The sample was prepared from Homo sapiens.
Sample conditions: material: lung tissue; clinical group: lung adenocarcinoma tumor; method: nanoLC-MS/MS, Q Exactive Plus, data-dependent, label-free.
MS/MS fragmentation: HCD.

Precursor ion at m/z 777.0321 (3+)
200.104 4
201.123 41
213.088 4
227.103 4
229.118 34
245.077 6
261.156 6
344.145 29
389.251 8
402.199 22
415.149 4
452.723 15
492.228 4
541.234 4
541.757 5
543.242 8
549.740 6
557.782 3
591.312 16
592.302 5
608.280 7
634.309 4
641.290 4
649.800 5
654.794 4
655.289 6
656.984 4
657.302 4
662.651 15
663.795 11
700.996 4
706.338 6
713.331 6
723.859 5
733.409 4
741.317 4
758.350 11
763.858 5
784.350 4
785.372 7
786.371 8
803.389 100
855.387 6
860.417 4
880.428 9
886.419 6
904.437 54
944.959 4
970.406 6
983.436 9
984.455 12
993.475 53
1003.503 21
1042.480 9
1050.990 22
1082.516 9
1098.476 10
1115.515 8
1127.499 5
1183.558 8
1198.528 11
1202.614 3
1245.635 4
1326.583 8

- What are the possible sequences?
  VEDPEGNKEEAQVTPDSDKNK
ID confidence: confident, 99%

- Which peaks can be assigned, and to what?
  803.389 -> y7 | 904.437 -> y8 | 993.475 -> y18++ | 201.123 -> a2 | 229.118 -> b2 | 344.145 -> b3 | 1050.990 -> y19++ | 402.199 -> y7++ | 1003.503 -> y9 | 591.312 -> y5 | 662.651 -> y18+++ | 452.723 -> y8++ | 663.795 -> b12++ | 1198.528 -> b11 | 880.428 -> y16++ | 1042.480 -> y19-NH3++ | 389.251 -> y3 | 1115.515 -> y20++ | 1326.583 -> b12 | 543.242 -> internal PDSDK | 786.371 -> y7-NH3 | 785.372 -> y7-H2O | 655.289 -> b12-NH3++ | 245.077 -> internal ED | 713.331 -> b13++ | 261.156 -> y2 | 886.419 -> y8-H2O | 706.338 -> y6 | 763.858 -> b14++ | 1127.499 -> b10 | 700.996 -> y19+++ | 944.959 -> y17++ | 200.104 -> internal AQ | 213.088 -> internal DP | 227.103 -> internal PE | 415.149 -> internal PDSD | 654.794 -> b12-H2O++ | 1202.614 -> y11